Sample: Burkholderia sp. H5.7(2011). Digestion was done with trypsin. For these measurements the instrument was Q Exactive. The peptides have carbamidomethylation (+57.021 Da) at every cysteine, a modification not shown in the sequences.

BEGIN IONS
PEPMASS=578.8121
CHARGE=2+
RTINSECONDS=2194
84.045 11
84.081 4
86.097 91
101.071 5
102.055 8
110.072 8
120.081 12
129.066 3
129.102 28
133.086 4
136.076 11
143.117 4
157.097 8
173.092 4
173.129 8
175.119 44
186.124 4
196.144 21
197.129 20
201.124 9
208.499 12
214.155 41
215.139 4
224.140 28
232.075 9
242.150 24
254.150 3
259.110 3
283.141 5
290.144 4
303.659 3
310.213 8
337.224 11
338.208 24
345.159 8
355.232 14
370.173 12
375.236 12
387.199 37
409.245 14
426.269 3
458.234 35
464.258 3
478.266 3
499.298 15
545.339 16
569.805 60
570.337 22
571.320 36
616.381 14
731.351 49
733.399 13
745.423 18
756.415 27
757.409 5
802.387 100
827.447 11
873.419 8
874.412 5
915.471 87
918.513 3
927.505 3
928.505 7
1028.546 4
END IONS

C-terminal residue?
R (arginine).

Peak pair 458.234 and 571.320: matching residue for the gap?
Measured gap 113.086 versus residue mass 113.084: a match to leucine or isoleucine (L/I).

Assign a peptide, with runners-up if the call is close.
QLIACLAPDR
Match confidence: 99%

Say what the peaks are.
{"84.045": "imm. Q-NH3", "86.097": "imm. L/I", "101.071": "a1", "175.119": "y1", "214.155": "a2", "224.140": "b2-H2O", "232.075": "internal AC", "242.150": "b2", "290.144": "y2", "337.224": "b3-H2O", "338.208": "b3-NH3", "345.159": "internal IAC", "355.232": "b3", "370.173": "y3-NH3", "387.199": "y3", "409.245": "b4-NH3", "426.269": "b4", "458.234": "y4", "569.805": "precursor-H2O^2", "571.320": "y5", "731.351": "y6", "802.387": "y7", "915.471": "y8", "1028.546": "y9"}
Probable co-eluting peptide: VGATAWAPLNR, charge 2, m/z 578.32; its peaks: b2 157.097, y4 499.298, y5 570.337, y6 756.415, y7 827.447, y8 928.505